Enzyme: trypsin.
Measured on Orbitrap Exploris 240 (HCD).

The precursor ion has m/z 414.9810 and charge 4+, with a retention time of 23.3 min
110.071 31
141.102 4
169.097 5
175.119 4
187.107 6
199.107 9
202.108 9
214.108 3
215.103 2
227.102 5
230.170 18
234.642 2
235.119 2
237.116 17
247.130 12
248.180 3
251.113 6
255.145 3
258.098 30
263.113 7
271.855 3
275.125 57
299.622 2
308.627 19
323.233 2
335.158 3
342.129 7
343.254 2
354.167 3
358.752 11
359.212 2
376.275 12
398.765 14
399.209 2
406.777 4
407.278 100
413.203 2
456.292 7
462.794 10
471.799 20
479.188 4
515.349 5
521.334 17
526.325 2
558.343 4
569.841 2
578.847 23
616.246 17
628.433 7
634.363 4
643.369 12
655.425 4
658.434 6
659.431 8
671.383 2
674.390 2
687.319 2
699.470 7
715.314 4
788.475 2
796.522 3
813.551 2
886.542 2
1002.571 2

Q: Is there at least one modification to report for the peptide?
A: Yes. What should be reported: a TMT 6/10/11-plex tag on K12.

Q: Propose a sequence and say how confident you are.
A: HHPEDVEPALRK[+229.1629]
P(correct): 0.99

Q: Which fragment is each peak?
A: 376.275 [y_1], 323.233 [y_3^2], 358.752 [y_4^2], 813.551 [y_5], 407.278 [y_5^2], 271.855 [y_5^3], 471.799 [y_6^2], 521.334 [y_7^2], 578.847 [y_8^2], 643.369 [y_9^2], 275.125 [b_2], 251.113 [b_4^2], 616.246 [b_5], 308.627 [b_5^2], 715.314 [b_6], 515.349 [y_2-17], 628.433 [y_3-17], 699.470 [y_4-17], 796.522 [y_5-17], 398.765 [y_5-17^2], 462.794 [y_6-18^2], 569.841 [y_8-18^2], 634.363 [y_9-18^2], 354.167 [b_3-18], 299.622 [b_5-18^2], 247.130 [a_2], 687.319 [a_6], 141.102 [int. PA-28], 169.097 [int. PA], 187.107 [int. DV-28], 199.107 [int. PE-28], 215.103 [int. DV], 227.102 [int. PE], 235.119 [int. HP], 342.129 [int. PED], 479.188 [int. HPED], 110.071 [immonium H], 230.170 [intact tag]

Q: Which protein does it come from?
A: Aldo-keto reductase family 1 member A1 (Akr1a1, Q9JII6), residues 86 to 97 (not unique: other genes encoding it, 1).

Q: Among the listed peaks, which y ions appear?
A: y1, y3, y4, y5, y6, y7, y8 and y9.

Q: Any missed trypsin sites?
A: 1 left uncut: after R11.

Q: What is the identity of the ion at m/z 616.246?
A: Assignment for m/z 616.246: b_5, i.e. the first 5 residues (HHPED), charge 1+.